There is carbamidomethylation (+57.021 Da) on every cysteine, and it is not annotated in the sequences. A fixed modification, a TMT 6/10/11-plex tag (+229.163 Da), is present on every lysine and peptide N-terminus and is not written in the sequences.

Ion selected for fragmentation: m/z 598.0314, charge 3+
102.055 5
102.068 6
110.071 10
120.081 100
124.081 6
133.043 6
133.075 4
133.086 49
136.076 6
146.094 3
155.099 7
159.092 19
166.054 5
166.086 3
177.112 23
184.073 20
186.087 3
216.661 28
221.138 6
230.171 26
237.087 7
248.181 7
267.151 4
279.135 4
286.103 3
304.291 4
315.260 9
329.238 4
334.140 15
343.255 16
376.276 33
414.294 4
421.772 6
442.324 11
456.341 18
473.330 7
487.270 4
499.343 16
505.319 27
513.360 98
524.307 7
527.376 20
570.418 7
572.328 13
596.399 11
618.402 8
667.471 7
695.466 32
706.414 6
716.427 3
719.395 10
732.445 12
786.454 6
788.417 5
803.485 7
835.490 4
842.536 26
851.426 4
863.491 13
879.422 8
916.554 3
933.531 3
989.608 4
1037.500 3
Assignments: imm. F (120.08), y1 (376.28), b5 (695.47), y2 (505.32), b6 (842.54), tag ion (230.17), y4 (732.45), b4 (596.40), b2 (442.32), y3 (618.40), y5 (803.49), a5 (667.47), y5-NH3 (786.45), imm. E (102.06), b1 (329.24), b7 (989.61), y6-NH3 (933.53)
Shortlist:
#1 VLPGVFFANLEK (99%)
Mods: only the fixed ones
Chemical formula: C81[13C]8H140N16[15N]2O20
Calculated monoisotopic mass: 1791.0700 Da
Precursor error: +1.3 ppm
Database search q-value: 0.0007

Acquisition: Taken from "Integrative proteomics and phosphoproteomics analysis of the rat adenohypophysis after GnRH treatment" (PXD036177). Organism(s): Rattus norvegicus. Conditions of this sample: material: adenohypophysis; multiplexed conditions: negative control and GnRH (gonadorelin) treated. Digestion enzyme: trypsin. Instrument and fragmentation method: Q Exactive HF, HCD.